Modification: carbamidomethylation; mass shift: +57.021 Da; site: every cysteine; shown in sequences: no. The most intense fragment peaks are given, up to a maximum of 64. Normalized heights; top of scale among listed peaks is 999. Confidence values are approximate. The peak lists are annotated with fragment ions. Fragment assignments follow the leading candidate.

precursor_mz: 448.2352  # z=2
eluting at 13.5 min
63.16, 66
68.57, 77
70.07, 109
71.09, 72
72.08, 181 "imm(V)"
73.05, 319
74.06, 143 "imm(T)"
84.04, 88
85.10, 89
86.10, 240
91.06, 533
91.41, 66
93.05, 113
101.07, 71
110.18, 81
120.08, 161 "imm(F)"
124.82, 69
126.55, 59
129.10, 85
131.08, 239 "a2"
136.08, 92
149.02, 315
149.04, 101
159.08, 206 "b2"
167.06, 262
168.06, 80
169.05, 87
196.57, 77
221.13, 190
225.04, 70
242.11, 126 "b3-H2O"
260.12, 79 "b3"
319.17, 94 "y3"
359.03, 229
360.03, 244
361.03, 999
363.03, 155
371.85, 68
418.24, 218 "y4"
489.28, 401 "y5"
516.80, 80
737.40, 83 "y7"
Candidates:
1. SATFAVSGR, near certain, 99%
Molecular formula: C38H62N12O13; Calculated monoisotopic mass: 894.4559 Da; Precursor mass error: -0.1 ppm; Share of listed intensity explained: 27%; Backbone bonds with an ion: 5 of 8; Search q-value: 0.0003; Precursor neutral mass: 894.456 Da; Residues the ladder does not order: S1-A2, S7-R9

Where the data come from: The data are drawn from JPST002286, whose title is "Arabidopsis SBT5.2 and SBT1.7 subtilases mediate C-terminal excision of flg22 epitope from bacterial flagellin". Experimental condition: organism: Arabidopsis thaliana; strain: Columbia; material: native 2D gel piece of submerged culture medium; genotype: wild type; medium: B5 liquid medium with 1% sucrose; extract: in-gel Lys-C/trypsin digest. Enzymatic digestion was performed using trypsin. MS/MS on Q Exactive, fragmentation by HCD.